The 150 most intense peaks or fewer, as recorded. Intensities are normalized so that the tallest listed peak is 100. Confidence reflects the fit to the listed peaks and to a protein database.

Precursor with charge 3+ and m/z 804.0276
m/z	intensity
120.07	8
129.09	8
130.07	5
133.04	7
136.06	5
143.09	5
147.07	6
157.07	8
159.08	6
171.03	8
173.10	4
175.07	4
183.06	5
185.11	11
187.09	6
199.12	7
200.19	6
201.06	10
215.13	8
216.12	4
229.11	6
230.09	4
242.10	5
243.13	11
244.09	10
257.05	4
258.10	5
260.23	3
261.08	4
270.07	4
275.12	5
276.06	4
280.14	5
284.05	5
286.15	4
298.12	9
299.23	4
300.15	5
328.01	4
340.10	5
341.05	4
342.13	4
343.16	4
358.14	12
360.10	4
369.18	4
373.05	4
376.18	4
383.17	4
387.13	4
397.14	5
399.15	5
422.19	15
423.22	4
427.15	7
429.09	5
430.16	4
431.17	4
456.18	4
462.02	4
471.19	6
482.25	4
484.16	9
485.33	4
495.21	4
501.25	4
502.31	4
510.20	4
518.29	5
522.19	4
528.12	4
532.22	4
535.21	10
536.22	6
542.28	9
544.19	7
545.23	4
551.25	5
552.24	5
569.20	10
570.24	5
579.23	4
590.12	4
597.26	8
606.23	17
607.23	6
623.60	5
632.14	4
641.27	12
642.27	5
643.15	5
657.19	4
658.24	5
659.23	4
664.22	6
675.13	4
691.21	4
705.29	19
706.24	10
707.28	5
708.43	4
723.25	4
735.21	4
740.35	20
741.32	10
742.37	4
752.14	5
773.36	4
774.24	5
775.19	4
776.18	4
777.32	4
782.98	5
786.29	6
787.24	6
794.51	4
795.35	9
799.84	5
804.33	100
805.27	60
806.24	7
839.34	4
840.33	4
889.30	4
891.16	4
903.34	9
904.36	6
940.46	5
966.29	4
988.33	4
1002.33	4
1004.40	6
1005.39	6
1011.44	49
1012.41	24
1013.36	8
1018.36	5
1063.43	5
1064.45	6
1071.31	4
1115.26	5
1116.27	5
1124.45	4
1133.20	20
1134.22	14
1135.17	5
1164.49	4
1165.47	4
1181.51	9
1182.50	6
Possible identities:
1. LEDADDDEDDLC(cam)TVVVALM(ox)QK | very strong
Formula: C98H160N24O42S2
Monoisotopic mass: 2409.0563 Da
Precursor error: +1.9 ppm
Intensity explained: 19%
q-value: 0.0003
Order not fixed by the main ion series: L1-E2, E8-D9, T13-V15
Fragment matches: 147.07: y1, 275.12: y2, 422.19: y3, 535.21: y4, 606.23: y5, 705.29: y6, 1004.40: y9, 1164.49: y10, 243.13: b2, 358.14: b3, 429.09: b4, 544.19: b5, 774.24: b7, 1018.36: b9, 1133.20: b10, 340.10: b3-H2O, 215.13: a2 or b4 2+, 903.34: y8 or b8, 423.22: y3 M+1, 607.23: y5 M+1, 706.24: y6 M+1, 1134.22: b10 M+1

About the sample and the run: The specimen is from Exaiptasia diaphana. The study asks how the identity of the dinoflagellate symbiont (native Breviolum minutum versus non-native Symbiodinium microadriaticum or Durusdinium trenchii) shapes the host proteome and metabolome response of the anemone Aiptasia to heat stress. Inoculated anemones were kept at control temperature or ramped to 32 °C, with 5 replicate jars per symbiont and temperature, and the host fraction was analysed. Sample details: material: host tissue fraction (symbionts removed). The enzyme used for digestion was trypsin. Instrument: Orbitrap Fusion Lumos (fragmentation by HCD). Fragment m/z values are accurate only to about 0.5.